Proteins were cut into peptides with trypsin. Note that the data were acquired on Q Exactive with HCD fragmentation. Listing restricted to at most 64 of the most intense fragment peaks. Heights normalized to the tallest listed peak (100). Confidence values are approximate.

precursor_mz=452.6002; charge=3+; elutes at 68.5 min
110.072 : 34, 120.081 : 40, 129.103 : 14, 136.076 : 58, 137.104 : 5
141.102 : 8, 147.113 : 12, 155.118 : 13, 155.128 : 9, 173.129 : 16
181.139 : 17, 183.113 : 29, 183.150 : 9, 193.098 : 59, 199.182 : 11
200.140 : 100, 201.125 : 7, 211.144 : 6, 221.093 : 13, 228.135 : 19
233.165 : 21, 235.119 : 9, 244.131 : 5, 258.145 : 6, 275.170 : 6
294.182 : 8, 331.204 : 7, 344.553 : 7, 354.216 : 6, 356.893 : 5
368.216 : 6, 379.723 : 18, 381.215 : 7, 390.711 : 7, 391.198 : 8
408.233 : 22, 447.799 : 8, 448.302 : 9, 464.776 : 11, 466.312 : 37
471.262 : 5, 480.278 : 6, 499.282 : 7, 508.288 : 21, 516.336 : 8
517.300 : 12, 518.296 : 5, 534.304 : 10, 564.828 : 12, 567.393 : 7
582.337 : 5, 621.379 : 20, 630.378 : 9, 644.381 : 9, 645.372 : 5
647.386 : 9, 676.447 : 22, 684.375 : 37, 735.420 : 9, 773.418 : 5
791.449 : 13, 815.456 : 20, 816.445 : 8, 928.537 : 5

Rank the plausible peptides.
NLLSLGHNNIVR[+6.0201], probability 99%

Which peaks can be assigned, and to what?
immonium H: 110.072
y1: 181.139
a2: 200.140
b2: 228.135
int(SLG): 258.145
b7++: 368.216
y6++: 379.723
y7++: 408.233
y8++: 464.776
y9-H2O++: 499.282
y9++: 508.288
y10++: 564.828
y5: 621.379
b7: 735.420
y7: 815.456
y8: 928.537

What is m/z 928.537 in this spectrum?
mz=928.537; ion=y8; description=the last 8 residues (LGHNNIVR), charge 1+

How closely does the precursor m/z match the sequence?
From the calculated m/z, 452.5998, an error of +0.8 ppm follows.

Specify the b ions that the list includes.
b2 and b7.

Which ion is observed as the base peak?
The peak at m/z 200.140 is the ion a2, which here means the first 2 residues (NL), charge 1+, minus CO.